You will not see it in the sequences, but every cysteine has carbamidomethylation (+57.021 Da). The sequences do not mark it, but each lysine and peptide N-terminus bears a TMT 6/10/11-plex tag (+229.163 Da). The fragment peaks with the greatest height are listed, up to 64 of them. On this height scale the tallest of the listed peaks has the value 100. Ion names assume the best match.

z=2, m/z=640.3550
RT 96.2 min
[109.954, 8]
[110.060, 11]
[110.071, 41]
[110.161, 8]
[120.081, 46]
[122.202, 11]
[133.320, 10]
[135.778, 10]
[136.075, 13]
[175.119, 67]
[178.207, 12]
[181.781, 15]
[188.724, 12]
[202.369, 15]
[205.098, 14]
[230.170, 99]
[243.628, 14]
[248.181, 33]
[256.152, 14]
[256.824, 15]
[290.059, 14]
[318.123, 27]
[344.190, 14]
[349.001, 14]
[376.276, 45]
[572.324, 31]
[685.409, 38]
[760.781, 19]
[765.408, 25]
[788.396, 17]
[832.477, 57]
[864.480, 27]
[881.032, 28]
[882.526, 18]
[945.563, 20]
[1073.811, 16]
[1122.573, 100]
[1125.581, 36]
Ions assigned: {"F immonium": 120.081, "y1": 175.119, "whole tag": 230.170, "y2-17": 318.123, "b4": 572.324, "b5": 685.409, "y6": 765.408, "b6": 832.477, "y7": 864.480, "b7": 945.563}
Potential peptides:
- GEVGLFICR [99%]
Mods: only the fixed ones; Elemental formula: C54[13C]4H95N14[15N]O15S; Precursor error: -0.2 ppm; Share of listed intensity explained: 43%; Bonds covered: 7 of 8; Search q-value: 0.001; Neutral mass: 1278.695 Da; Order taken from the database: G1-E2

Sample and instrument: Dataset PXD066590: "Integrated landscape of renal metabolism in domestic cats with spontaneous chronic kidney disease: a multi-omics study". Organism(s): Felis catus. Recorded for this sample: material: kidney medulla. The digesting enzyme was trypsin. Note that the instrument was Orbitrap Fusion Lumos.